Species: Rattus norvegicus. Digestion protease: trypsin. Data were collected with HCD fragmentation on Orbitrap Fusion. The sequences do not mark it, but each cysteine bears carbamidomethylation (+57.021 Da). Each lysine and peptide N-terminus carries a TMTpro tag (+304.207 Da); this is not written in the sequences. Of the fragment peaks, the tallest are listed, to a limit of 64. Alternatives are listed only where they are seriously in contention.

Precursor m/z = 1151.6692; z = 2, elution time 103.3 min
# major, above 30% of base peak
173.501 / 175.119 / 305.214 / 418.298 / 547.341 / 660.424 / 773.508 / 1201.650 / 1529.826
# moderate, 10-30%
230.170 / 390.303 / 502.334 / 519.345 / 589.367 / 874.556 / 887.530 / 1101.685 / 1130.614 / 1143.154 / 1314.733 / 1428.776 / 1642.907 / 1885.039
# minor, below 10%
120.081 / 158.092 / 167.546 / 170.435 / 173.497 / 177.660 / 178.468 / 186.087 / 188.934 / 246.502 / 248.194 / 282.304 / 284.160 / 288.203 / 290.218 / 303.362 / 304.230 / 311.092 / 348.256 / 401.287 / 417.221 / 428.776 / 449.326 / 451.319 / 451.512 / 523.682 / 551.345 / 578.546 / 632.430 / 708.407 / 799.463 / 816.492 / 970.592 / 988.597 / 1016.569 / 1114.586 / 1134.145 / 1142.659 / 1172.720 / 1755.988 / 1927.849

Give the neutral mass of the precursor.
2301.324 Da, from (m/z − 1.00728) × 2.

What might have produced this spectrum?
LEILTNLANEANISTLLR (confidence 99%)

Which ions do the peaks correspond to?
y1-17 = 158.09 | y1 = 175.12 | int(AN) = 186.09 | y2 = 288.20 | tag ion = 305.21 | a1 = 390.30 | y3 = 401.29 | b1 = 418.30 | y4 = 502.33 | a2 = 519.35 | b2 = 547.34 | y5 = 589.37 | a3 = 632.43 | b3 = 660.42 | b4 = 773.51 | y7-17 = 799.46 | y7 = 816.49 | b5 = 874.56 | y8 = 887.53 | b6-18 = 970.59 | b6 = 988.60 | y9 = 1016.57 | b7 = 1101.69 | y10 = 1130.61 | parent-18^2+ = 1142.66 | parent-17^2+ = 1143.15 | b8 = 1172.72 | y11 = 1201.65 | y12 = 1314.73 | y13 = 1428.78 | y14 = 1529.83 | y15 = 1642.91 | y16 = 1755.99 | y17 = 1885.04